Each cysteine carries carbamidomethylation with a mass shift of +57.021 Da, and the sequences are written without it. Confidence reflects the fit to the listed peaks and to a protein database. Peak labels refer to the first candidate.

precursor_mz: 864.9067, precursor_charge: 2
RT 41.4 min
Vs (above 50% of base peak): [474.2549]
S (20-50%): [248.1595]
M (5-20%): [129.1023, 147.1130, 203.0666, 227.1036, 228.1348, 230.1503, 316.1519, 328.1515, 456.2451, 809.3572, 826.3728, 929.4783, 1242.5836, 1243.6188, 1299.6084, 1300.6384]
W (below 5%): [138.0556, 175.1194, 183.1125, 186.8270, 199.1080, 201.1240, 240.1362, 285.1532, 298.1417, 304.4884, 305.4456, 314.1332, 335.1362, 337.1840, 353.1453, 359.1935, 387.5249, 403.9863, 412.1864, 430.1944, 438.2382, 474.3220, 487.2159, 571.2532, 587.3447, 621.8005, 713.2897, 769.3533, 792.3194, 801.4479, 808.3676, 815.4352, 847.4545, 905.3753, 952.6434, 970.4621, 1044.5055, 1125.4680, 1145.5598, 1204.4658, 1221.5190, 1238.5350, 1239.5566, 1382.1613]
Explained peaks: 147.1130: y1, 248.1595: y2, 474.2549: y4, 587.3447: y5, 815.4352: y7, 929.4783: y8, 1044.5055: y9, 1145.5598: y10, 1242.5836: y11, 621.8005: y11²⁺, 1299.6084: y12, 203.0666: b2, 316.1519: b3, 430.1944: b4, 487.2159: b5, 129.1023: y1-H2O, 230.1503: y2-H2O, 359.1935: y3-H2O, 456.2451: y4-H2O, 298.1417: b3-H2O, 412.1864: b4-H2O, 1238.5350: b12-NH3, 199.1080: internal-PT, 227.1036: internal-PE, 228.1348: internal-LN, 314.1332: internal-PTD, 328.1515: internal-PET
Suggested sequence: SDLNGPTDNNNIPETK
How sure: high, 99%
Formula: C70H113N21O30 | Monoisotopic mass: 1727.7962 Da | Error: +1.5 ppm | Share of listed intensity explained: 75% | Bonds covered: 12 of 15 | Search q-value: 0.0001 | Protein's organism: Mus musculus | Neutral mass: 1727.799 Da | Residues whose order the peaks leave open: S1-D2, P13-E14

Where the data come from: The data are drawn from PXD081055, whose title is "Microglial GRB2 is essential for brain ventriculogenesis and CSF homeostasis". Taxon: Mus musculus. Sample details: material: whole brain; genotype: microglia-specific Grb2 knockout (Cx3cr1-Cre Grb2 fl/fl); health: hydrocephalus. The digest was prepared with trypsin. Measured on Q Exactive Plus (HCD).